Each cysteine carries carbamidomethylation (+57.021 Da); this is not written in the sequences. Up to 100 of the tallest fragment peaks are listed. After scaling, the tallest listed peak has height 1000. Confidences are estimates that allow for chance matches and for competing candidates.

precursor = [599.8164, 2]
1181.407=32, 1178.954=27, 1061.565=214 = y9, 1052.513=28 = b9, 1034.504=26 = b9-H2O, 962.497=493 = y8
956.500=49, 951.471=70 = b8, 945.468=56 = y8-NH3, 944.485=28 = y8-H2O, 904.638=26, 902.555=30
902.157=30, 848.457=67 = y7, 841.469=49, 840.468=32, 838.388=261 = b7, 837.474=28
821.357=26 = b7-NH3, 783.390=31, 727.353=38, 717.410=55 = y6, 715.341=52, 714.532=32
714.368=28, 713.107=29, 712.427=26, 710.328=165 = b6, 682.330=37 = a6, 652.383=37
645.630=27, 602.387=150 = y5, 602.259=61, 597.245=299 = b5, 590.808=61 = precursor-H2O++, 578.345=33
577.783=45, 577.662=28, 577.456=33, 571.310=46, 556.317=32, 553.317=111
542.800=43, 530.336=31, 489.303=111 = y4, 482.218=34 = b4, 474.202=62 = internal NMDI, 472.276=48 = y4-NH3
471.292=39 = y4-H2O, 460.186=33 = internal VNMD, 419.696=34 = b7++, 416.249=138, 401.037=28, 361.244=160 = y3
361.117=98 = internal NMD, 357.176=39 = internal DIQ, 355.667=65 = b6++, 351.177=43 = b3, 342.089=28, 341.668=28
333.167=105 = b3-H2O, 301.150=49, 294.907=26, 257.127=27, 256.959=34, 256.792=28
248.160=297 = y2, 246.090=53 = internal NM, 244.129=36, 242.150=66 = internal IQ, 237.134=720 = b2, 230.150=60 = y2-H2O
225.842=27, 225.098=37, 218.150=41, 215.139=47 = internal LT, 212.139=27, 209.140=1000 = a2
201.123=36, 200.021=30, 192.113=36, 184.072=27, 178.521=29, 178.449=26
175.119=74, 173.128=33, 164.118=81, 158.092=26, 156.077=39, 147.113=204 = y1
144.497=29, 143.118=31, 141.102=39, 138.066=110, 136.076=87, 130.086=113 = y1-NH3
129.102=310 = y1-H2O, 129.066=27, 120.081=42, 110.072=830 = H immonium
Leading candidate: HVNMDIQLTK 99%
Elemental formula: C51H87N15O16S
Error: +0.5 ppm
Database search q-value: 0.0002
Source protein: Alpha-1,3-glucosyltransferase (A0A0F7SYB2)
Protein positions: 658-667
Order taken from the database: none

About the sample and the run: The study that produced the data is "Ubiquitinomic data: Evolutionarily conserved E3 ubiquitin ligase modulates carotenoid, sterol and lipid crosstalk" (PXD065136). The sample analysed here came from Phaffia rhodozyma. Recorded for this sample: strain: CBS 6938; material: cells; time: 12 h culture; extract: K-ε-GG ubiquitin remnant peptide enrichment. The peptides result from digestion with trypsin. The spectra come from Q Exactive HF-X, and fragmentation was by HCD.